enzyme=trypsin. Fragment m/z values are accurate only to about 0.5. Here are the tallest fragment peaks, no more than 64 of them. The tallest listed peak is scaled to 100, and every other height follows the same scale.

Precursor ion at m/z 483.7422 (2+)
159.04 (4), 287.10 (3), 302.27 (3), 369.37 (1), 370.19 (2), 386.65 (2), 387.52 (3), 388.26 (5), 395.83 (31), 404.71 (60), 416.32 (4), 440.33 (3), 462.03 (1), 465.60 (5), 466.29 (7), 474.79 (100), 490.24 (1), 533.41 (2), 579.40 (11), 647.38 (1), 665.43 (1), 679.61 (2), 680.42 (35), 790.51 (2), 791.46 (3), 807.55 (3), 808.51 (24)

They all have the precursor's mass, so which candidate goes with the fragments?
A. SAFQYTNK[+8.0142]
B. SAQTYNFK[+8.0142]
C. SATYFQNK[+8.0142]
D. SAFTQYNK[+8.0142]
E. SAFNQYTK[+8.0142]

(B)

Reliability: 0.99
Peak labels: y2 at 302.27, y3 at 416.32, y4 at 579.40, y5 at 680.42, y6 at 808.51, y6^2 at 404.71, y7^2 at 440.33, b2 at 159.04, b3 at 287.10, b4 at 388.26, b6 at 665.43, y6-H2O at 790.51, y6-NH3 at 791.46, y6-H2O^2 at 395.83, b6-H2O at 647.38, prec-H2O^2 at 474.79